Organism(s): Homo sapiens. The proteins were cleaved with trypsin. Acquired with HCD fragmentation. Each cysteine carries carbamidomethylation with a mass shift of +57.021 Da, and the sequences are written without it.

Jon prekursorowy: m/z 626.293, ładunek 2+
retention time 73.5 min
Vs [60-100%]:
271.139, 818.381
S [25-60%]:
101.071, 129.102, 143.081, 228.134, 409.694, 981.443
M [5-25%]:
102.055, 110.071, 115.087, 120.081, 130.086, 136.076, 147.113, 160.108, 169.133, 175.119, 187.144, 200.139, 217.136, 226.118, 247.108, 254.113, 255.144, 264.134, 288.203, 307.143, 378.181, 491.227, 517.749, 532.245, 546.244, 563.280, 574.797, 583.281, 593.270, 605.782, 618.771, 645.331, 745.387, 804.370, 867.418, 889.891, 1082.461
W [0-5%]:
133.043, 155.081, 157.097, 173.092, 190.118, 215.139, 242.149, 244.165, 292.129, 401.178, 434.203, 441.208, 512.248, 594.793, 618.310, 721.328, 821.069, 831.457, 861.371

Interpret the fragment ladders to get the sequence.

The neutral mass of the precursor (m/z 626.293, 2+) is 1250.571 Da.

y series, C-terminal residue first, counted from water plus a proton (19.018):
y1 147.113: +128.095 = K
y2 307.143: +160.030 = C(+57.02)
y3 378.181: +71.038 = A
y5 593.270: +215.089 = perhaps N + T, or Q + S (order unknown)
y6 721.328: +128.058 = Q
y7 818.381: +97.053 = P
y8 981.443: +163.062 = Y
Between the last y ion and the whole peptide (MH+): 270.14 = perhaps N + R (order unknown)

The b series goes from the N-terminus, and its starting value is a proton (1.007):
b? 143.081: +142.074 = perhaps A + A
b? 271.139: +128.058 = Q
b? 434.203: +163.064 = Y

Putting the steps together: (142.074 Da)QYPQ(215.089 Da)ACK. This is not a full sequence.

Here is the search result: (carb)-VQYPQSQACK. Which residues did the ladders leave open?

(carb)-V accounts for the 142.074 gap (calc. 142.074).
SQ accounts for the 215.089 gap (calc. 215.091).
Its calculated mass is 1250.571 Da, and the precursor gives 1250.571.

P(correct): 99%
Ions assigned:
147.113	y1
307.143	y2
378.181	y3
593.270	y5
721.328	y6
818.381	y7
409.694	y7++
981.443	y8
491.227	y8++
143.081	b1
271.139	b2
434.203	b3
129.102	y1-H2O
130.086	y1-NH3
401.178	y7-NH3++
546.244	y9-H2O++
254.113	b2-NH3
115.087	a1
226.118	internal PQ
264.134	internal QY-CO
292.129	internal QY
441.208	internal PQSQ
512.248	internal PQSQA
101.071	immonium Q
133.043	immonium C(cam)
136.076	immonium Y